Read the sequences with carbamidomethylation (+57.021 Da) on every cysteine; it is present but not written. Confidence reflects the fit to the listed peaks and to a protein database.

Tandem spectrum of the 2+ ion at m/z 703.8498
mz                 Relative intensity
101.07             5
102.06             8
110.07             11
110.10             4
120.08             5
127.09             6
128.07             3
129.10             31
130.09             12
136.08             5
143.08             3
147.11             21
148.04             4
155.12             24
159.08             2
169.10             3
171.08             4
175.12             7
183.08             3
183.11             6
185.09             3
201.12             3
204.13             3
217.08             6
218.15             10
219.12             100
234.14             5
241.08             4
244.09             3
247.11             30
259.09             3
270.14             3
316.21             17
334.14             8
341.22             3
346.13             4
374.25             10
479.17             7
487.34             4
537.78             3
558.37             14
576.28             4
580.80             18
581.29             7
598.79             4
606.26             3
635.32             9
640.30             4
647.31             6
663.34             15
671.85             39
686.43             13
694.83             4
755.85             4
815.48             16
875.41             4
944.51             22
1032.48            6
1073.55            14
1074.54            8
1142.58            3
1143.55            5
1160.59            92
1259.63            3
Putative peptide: M[Oxidation]VSEEEQALRAK
Est. probability: 99%
Mods: oxidation on M1; Mass error: -1.5 ppm; Intensity explained: 71%; Cleavages seen: 10 of 11; Neutral mass: 1405.685 Da; Order not fixed by the main ion series: M1-V2
Fragment ions:
101.07	immonium Q
102.06	immonium E
129.10	y1-H2O
130.09	y1-NH3
147.11	y1
183.11	b2-CH4SO
201.12	y2-NH3
217.08	internal SE
218.15	y2
219.12	a2
241.08	internal EE-H2O
247.11	b2
259.09	internal EE
270.14	b3-CH4SO
334.14	b3
346.13	internal SEE
374.25	y3
487.34	y4
558.37	y5
580.80	y10 2+
671.85	p-CH4SO 2+
686.43	y6
694.83	p-H2O 2+
815.48	y7
944.51	y8
1073.55	y9
1142.58	y10-H2O
1143.55	y10-NH3
1160.59	y10

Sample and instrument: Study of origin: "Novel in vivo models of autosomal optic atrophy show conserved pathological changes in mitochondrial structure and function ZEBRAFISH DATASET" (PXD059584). Organism(s): Danio rerio. Digestion protease: trypsin. MS instrument: Q Exactive. Note that fragments of known charge are reported as if singly charged.